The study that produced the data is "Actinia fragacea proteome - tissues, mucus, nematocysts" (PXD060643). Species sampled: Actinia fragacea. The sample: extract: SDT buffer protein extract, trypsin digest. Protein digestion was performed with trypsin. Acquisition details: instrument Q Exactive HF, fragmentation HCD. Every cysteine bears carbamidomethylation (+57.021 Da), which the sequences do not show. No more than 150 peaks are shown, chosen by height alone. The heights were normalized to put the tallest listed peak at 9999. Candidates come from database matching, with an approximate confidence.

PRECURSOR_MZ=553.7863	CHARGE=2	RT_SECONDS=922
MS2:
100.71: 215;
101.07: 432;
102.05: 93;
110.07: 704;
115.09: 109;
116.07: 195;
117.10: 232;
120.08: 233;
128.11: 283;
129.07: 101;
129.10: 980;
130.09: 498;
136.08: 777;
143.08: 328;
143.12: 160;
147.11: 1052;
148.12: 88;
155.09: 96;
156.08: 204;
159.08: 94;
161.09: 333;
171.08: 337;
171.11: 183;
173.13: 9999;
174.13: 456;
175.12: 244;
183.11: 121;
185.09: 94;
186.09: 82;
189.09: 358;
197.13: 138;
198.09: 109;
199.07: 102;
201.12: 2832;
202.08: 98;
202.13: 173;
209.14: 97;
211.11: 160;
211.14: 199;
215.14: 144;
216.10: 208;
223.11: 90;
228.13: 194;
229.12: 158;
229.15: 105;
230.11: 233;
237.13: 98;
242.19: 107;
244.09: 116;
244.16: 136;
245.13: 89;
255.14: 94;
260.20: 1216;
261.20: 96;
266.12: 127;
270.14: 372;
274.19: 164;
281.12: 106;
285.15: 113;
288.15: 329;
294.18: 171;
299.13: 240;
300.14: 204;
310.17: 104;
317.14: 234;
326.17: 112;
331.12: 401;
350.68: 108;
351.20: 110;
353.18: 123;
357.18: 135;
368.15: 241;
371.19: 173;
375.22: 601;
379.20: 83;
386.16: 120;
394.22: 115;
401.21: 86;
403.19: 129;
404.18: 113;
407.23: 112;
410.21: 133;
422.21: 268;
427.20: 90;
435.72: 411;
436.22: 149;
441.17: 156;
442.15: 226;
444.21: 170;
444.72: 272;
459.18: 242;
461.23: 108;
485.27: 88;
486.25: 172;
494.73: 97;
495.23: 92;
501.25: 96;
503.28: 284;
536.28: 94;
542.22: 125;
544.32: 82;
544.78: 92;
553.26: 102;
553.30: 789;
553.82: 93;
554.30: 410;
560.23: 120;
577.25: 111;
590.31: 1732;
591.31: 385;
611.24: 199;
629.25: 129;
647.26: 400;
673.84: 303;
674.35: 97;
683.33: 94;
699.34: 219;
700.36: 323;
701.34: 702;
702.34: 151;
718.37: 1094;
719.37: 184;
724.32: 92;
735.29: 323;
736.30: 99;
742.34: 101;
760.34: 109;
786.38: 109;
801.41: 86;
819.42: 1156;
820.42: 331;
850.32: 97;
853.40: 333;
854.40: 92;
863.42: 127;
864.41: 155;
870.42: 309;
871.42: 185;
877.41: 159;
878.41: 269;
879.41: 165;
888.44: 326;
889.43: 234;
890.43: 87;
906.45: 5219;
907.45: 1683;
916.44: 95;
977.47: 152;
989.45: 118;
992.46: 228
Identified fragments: 147.11 y1, 260.20 y2, 375.22 y3, 503.28 y4, 590.31 y5, 718.37 y6, 819.42 y7, 410.21 y7(2+), 906.45 y8, 201.12 b2, 288.15 b3, 129.10 y1-H2O, 130.09 y1-NH3, 242.19 y2-H2O, 485.27 y4-H2O, 486.25 y4-NH3, 700.36 y6-H2O, 701.34 y6-NH3, 350.68 y6-H2O(2+), 801.41 y7-H2O, 401.21 y7-H2O(2+), 888.44 y8-H2O, 889.43 y8-NH3, 444.72 y8-H2O(2+), 183.11 b2-H2O, 270.14 b3-H2O, 371.19 b4-H2O, 173.13 a2, 544.78 precursor-H2O(2+), 161.09 int(ST-CO), 171.08 int(ST-H2O), 189.09 int(ST), 198.09 int(QS-H2O), 216.10 int(QS), 229.12 int(DL), 230.11 int(TQ), 244.09 int(QD), 299.13 int(STQ-H2O), 317.14 int(STQ), 331.12 int(SQD), 357.18 int(QDL), 404.18 int(STQS), 444.21 int(SQDL), 459.18 int(QSQD), 101.07 imm Q, 148.12 y1+i, 174.13 a2+i, 202.13 b2+i, 261.20 y2+i, 591.31 y5+i, 702.34 y6-NH3+i, 719.37 y6+i, 820.42 y7+i, 890.43 y8-NH3+i, 907.45 y8+i
Possible identities:
- SLSTQSQDLK, probability 0.99
PTMs: none; Molecular formula: C45H79N13O19; Precursor mass error: -3.1 ppm; Matched intensity: 69%; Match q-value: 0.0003; Cleavage: one end was not made by the enzyme; Order not shown by the fragments: S1-L2